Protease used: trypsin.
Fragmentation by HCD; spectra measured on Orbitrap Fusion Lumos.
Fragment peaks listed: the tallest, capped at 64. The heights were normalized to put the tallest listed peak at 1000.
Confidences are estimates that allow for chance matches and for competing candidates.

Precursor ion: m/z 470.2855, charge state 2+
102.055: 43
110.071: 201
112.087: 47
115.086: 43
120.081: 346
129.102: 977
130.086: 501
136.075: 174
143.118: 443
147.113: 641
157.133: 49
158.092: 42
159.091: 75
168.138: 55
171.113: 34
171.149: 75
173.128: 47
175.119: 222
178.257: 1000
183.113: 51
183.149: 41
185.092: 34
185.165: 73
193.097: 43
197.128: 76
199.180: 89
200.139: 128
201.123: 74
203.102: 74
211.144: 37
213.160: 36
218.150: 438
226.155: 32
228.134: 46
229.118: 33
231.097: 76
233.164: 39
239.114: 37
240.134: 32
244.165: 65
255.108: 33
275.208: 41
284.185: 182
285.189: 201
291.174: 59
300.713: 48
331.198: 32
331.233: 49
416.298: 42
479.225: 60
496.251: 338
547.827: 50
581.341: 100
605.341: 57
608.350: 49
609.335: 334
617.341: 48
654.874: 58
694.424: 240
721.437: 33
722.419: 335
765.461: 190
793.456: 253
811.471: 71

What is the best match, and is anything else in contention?
[-17.0265]-QLDRIIAK
Est. probability: 0.98

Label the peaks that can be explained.
mz,ion
112.087,imm R-NH3
129.102,y1-H2O
130.086,y1-NH3
147.113,y1
197.128,a2
200.139,y2-H2O
201.123,y2-NH3
218.150,y2
300.713,y5++
331.233,y3
479.225,b4-NH3
496.251,b4
581.341,a5
609.335,b5
694.424,a6
722.419,b6
765.461,a7
793.456,b7

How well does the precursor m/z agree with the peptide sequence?
A theoretical m/z of 470.2847 puts the error at +1.6 ppm.

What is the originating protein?
ATP-dependent RNA helicase DHX15 (DHX15, O43143), residues 779 to 786.

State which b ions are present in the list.
b4, b5, b6 and b7.

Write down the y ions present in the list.
y1, y2, y3 and y5.